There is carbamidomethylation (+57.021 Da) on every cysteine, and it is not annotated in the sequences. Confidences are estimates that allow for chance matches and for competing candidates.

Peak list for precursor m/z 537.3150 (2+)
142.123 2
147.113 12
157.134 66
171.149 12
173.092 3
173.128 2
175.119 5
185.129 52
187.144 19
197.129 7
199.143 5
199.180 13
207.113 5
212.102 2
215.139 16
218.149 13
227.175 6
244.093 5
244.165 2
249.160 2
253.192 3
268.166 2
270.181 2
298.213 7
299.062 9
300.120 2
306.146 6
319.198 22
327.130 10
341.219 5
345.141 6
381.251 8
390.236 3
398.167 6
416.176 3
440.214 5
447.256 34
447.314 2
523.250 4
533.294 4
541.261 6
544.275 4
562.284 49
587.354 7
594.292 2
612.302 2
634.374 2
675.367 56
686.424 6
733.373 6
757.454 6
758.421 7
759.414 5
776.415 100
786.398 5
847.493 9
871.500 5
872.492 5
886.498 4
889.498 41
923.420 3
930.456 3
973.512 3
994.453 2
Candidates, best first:
1) ALITIDGATAK	99%
Precursor error: +2.4 ppm
Backbone bonds with an ion: 9 of 10
Protein: Ribonuclease R (rnr, A0A1Z3NC29)
Species: Bdellovibrio bacteriovorus
Stretches of unproven order: A1-L2
Peaks accounted for:
142.123 2 unknown
147.113 12 y1+
157.134 66 a2+
171.149 12 unknown
173.092 3 internal-AT
173.128 2 unknown
175.119 5 unknown
185.129 52 b2+
187.144 19 internal-IT-CO
197.129 7 internal-IT-H2O
199.143 5 unknown
199.180 13 internal-LI-CO
207.113 5 unknown
212.102 2 unknown
215.139 16 internal-IT
218.149 13 y2+
227.175 6 internal-LI
244.093 5 internal-DGA
244.165 2 unknown
249.160 2 unknown
253.192 3 unknown
268.166 2 unknown
270.181 2 unknown
298.213 7 b3+
299.062 9 unknown
300.120 2 unknown
306.146 6 unknown
319.198 22 y3+
327.130 10 unknown
341.219 5 unknown
345.141 6 internal-DGAT
381.251 8 b4-H2O+
390.236 3 y4+
398.167 6 unknown
416.176 3 unknown
440.214 5 unknown
447.256 34 y5+
447.314 2 unknown
523.250 4 unknown
533.294 4 unknown
541.261 6 unknown
544.275 4 y6-H2O+
562.284 49 y6+
587.354 7 unknown
594.292 2 unknown
612.302 2 unknown
634.374 2 unknown
675.367 56 y7+
686.424 6 unknown
733.373 6 unknown
757.454 6 unknown
758.421 7 unknown
759.414 5 unknown
776.415 100 y8+
786.398 5 unknown
847.493 9 unknown
871.500 5 unknown
872.492 5 unknown
886.498 4 unknown
889.498 41 y9+
923.420 3 unknown
930.456 3 unknown
973.512 3 unknown
994.453 2 unknown

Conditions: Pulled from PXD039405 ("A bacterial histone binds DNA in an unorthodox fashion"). Digestion of the proteins employed trypsin. The experiment used HCD for fragmentation.